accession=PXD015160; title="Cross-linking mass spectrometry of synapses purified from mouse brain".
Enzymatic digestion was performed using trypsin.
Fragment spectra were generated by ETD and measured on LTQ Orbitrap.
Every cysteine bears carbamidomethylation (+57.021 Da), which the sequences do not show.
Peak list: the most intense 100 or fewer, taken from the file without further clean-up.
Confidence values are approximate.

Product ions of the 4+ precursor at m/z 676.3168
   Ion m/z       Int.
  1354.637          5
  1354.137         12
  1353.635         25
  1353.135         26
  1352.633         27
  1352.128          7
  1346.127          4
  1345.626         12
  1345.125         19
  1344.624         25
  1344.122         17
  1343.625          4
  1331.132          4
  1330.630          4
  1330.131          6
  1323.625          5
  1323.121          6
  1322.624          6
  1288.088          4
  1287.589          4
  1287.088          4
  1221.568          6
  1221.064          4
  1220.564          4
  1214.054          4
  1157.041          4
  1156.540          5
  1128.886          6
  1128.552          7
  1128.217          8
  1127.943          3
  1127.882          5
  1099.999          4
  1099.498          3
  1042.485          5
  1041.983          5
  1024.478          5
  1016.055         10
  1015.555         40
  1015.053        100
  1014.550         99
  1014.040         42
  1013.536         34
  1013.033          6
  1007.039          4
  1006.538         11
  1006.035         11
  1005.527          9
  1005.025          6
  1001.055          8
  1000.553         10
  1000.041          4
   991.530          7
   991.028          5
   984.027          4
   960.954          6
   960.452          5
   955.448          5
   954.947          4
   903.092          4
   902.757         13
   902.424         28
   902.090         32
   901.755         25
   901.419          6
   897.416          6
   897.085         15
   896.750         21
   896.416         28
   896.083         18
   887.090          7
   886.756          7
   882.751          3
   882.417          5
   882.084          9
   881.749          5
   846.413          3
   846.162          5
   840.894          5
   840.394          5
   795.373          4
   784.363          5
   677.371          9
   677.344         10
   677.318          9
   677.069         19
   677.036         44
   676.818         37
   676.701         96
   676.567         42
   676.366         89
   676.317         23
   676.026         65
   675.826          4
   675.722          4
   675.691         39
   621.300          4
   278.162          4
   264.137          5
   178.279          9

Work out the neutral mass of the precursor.
First m/z − 1.00728, then × 4: 2701.238 Da.

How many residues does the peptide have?
A total of 23 residues.

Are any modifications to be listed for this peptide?
Yes. On the peptide: oxidation on M1 and oxidation on M5.

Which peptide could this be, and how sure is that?
M[Oxidation]VIGM[Oxidation]DVAASEFYRDGKYDLDFK
Conf.: 99%

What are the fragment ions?
c2	264.137
z2	278.162
z5	621.300
prec^4	676.317
prec^4 iso1	676.567
prec^4 iso2	676.818
prec^4 iso3	677.069
z6	784.363
c7	795.373
z13^2	840.394
z13^2 iso1	840.894
prec^3	901.419
z16^2	954.947
z16^2 iso1	955.448
c17^2	960.452
c17^2 iso1	960.954
c10	1024.478
c18^2	1041.983
c18^2 iso1	1042.485
c19^2	1099.498
c19^2 iso1	1099.999
z21^2	1220.564
z21^2 iso1	1221.064
z21^2 iso2	1221.568
c22^2	1287.088
c22^2 iso1	1287.589
c22^2 iso2	1288.088

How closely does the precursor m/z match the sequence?
From the calculated m/z, 676.3174, an error of -0.8 ppm follows.